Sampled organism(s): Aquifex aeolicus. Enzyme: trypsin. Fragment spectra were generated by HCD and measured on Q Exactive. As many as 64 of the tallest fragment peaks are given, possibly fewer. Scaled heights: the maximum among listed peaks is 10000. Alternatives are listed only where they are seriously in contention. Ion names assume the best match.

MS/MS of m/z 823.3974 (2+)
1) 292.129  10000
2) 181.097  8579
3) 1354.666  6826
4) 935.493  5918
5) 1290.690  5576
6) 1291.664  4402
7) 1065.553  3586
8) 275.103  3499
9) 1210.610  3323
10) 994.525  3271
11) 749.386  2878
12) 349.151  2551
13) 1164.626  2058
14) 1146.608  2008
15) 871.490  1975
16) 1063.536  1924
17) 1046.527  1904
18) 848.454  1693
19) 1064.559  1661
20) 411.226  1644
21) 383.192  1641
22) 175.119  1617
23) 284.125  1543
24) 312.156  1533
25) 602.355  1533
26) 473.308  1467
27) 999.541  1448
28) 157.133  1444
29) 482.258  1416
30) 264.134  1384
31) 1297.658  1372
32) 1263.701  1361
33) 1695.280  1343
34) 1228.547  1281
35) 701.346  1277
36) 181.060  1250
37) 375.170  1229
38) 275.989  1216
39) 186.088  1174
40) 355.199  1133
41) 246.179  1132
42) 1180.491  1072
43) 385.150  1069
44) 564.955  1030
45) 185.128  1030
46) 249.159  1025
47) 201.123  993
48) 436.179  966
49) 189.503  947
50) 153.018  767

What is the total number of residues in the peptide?
Residue count: 14.

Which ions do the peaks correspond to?
246.179  y2
473.308  y4
602.355  y5
749.386  y6
848.454  y7
935.493  y8
1063.536  y9
1210.610  y10
1297.658  y11
1354.666  y12
292.129  b2
349.151  b3
436.179  b4
871.490  y8-CH4SO
999.541  y9-CH4SO
1046.527  y9-NH3
1146.608  y10-CH4SO
275.103  b2-NH3
264.134  a2
186.088  int. QG

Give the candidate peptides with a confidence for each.
YQGSFQSVM[Oxidation]ENLVK
Posterior probability: 0.99